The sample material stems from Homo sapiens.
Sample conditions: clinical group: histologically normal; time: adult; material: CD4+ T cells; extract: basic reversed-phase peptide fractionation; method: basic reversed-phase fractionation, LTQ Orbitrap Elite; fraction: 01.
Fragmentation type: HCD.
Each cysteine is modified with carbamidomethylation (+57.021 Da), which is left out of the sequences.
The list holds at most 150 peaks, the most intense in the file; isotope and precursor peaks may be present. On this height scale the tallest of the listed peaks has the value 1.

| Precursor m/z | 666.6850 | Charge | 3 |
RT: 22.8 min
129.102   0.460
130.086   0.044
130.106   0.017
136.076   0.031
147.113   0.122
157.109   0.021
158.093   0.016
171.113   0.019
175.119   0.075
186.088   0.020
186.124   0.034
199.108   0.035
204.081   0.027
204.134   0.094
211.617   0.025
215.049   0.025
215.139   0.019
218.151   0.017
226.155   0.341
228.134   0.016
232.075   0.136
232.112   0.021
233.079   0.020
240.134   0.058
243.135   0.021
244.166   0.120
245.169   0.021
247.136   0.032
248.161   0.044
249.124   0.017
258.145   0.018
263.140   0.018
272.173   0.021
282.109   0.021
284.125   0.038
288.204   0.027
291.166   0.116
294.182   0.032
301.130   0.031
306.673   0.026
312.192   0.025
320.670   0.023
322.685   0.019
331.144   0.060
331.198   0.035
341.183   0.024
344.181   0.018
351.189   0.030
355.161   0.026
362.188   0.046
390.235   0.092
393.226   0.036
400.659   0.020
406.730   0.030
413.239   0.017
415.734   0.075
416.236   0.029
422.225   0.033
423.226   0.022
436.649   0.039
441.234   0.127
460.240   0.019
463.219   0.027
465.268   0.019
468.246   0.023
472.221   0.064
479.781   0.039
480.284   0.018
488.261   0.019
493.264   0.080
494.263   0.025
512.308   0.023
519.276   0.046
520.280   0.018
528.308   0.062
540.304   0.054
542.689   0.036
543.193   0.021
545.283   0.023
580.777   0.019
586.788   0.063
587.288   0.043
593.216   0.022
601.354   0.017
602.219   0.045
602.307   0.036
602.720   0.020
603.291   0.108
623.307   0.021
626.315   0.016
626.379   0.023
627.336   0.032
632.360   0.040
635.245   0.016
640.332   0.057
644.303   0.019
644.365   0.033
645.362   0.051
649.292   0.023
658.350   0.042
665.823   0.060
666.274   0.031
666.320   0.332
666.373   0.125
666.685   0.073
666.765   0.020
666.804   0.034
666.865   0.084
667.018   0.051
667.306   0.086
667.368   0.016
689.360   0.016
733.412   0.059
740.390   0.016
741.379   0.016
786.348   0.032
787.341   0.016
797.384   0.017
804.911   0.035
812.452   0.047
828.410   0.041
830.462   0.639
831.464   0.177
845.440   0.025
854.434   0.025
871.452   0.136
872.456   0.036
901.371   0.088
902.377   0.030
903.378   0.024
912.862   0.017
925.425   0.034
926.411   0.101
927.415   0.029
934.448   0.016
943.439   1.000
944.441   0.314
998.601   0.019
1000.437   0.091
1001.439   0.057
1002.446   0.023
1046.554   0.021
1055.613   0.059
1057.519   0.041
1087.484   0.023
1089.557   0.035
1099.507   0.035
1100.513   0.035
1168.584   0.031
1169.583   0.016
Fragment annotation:
mz,ion
147.113,y1 +K
204.134,y2 +G
291.166,y3 +S
390.235,y4 +V
519.276,y5 +E
632.360,y6 +I
733.412,y7 +T
830.462,y8 +P
415.734,y8^2
479.781,y9^2 +K
1055.613,y10 +P
528.308,y10^2
351.189,b3 +RGH
422.225,b4 +A
211.617,b4^2
493.264,b5 +A
247.136,b5^2
640.332,b6 +F
320.670,b6^2
741.379,b7 +T
828.410,b8 +S
943.439,b9 +D
472.221,b9^2
1168.584,b11 +PK
740.390,b14^2 +PTI
804.911,b15^2 +E
129.102,y1-18
130.086,y1-17
186.124,y2-18
812.452,y8-18
406.730,y8-18^2
623.307,b6-17
362.188,b7-18^2
925.425,b9-18
926.411,b9-17
463.219,b9-18^2
845.440,b16-18^2
465.268,a5
666.685,precursor^3
171.113,PT-28 internal
199.108,PT internal
215.139,TI internal
226.155,PK internal
243.135,IE internal
249.124,FT internal
294.182,PTI-18 internal
312.192,PTI internal
341.183,DPK internal
344.181,TIE internal
441.234,PTIE internal
540.304,PTIEV internal
627.336,PTIEVS internal
130.106,y1-18 M+1
416.236,y8^2 M+1
480.284,y9^2 M+1
494.263,b5 M+1
520.280,y5 M+1
831.464,y8 M+1
927.415,b9-17 M+1
944.441,b9 M+1
1169.583,b11 M+1
Shortlist:
- RGHAAFTSDPKPTIEVSGK (0.99)
PTMs: none
Formula: C87H140N26O28
Error: +0.1 ppm
Explained intensity: 60%
Bond coverage: 16 of 18
Precursor neutral mass: 1997.033 Da